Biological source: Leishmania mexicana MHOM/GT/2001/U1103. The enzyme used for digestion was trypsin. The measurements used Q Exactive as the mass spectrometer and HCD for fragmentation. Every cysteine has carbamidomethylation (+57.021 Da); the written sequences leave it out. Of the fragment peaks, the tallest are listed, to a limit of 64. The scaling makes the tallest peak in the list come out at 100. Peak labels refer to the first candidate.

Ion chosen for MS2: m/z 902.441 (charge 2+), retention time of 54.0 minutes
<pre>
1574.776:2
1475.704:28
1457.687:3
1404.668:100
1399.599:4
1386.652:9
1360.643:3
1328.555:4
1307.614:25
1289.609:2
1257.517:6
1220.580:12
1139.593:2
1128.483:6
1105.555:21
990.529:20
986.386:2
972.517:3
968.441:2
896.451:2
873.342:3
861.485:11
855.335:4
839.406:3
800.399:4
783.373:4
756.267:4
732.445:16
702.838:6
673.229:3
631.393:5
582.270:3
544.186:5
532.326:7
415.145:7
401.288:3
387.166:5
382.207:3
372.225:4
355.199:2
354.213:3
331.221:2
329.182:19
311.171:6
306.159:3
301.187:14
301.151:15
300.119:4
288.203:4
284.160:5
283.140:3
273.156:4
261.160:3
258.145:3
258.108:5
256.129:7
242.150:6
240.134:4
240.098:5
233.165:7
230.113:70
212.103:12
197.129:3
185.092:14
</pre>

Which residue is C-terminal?
Arginine (R).

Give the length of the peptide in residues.
17 amino acid residues.

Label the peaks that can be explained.
y(2) +LR 288.203, y(3) +L 401.288, y(4) +M 532.326, y(5) +V 631.393, y(6) +T 732.445, y(7) +E 861.485, y(8) +E 990.529, y(9) +D 1105.555, y(10) +D 1220.580, y(11) +S 1307.614, y(12) +P 1404.668, y(12) 2+ 702.838, y(13) +A 1475.704, y(14) +V 1574.776, b(3) +SAA 230.113, b(4) +V 329.182, y(8)-H2O 972.517, y(11)-H2O 1289.609, y(12)-H2O 1386.652, y(13)-H2O 1457.687, b(3)-H2O 212.103, b(4)-H2O 311.171, b(5)-H2O 382.207, a(4) 301.187, int PS 185.092, int AAV 242.150, int APS 256.129, int PSD 300.119, int VAPS 355.199, int PSDD 415.145, int PSDDE 544.186, int PSDDEE 673.229

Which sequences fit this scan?
1. SAAVAPSDDEETVMLLR	99%

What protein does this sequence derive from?
Uncharacterized protein (LMXM_36_5340, E9ATW8), residues 212 to 228.